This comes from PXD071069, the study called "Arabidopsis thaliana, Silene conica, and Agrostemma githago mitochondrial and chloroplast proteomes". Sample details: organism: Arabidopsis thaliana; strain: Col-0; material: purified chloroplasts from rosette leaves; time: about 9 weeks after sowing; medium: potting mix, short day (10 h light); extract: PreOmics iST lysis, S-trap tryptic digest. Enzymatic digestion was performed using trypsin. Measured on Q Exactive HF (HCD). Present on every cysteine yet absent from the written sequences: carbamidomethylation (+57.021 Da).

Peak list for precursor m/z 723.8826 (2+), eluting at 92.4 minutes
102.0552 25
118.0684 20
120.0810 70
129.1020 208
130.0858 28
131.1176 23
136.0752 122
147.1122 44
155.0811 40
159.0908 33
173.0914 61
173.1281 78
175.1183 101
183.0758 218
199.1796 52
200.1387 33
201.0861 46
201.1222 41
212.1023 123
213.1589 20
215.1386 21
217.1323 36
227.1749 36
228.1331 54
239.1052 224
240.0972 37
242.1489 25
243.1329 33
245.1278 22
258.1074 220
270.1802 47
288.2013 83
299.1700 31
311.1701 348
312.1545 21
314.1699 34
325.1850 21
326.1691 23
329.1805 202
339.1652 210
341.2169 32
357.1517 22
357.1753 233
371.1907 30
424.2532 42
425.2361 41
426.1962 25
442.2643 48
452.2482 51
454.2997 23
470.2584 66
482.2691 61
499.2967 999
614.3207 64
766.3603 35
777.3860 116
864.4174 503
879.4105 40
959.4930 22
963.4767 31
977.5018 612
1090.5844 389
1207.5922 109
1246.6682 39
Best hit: EAGVILSYDPNLR
Confidence in the match: 0.99
Theoretical neutral mass: 1445.7514 Da | Bond coverage: 10 of 12 | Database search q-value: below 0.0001 | Neutral mass: 1445.751 Da | Order not fixed by the main ion series: E1-A2, P10-N11
Peak labels: 175.1183 (y1), 288.2013 (y2), 499.2967 (y4), 614.3207 (y5), 777.3860 (y6), 864.4174 (y7), 977.5018 (y8), 1090.5844 (y9), 1246.6682 (y11), 201.0861 (b2), 258.1074 (b3), 357.1753 (b4), 470.2584 (b5), 482.2691 (y4-NH3), 959.4930 (y8-H2O), 183.0758 (b2-H2O), 240.0972 (b3-H2O), 339.1652 (b4-H2O), 452.2482 (b5-H2O), 102.0552 (a1), 173.0914 (a2), 329.1805 (a4), 442.2643 (a5), 173.1281 (LS-CO internal), 199.1796 (IL-CO internal), 200.1387 (NL-CO internal), 201.1222 (LS internal), 212.1023 (PN internal), 213.1589 (VI internal), 227.1749 (IL internal), 228.1331 (NL internal), 270.1802 (GVI internal), 325.1850 (PNL internal), 341.2169 (AGVI internal), 136.0752 (imm Y)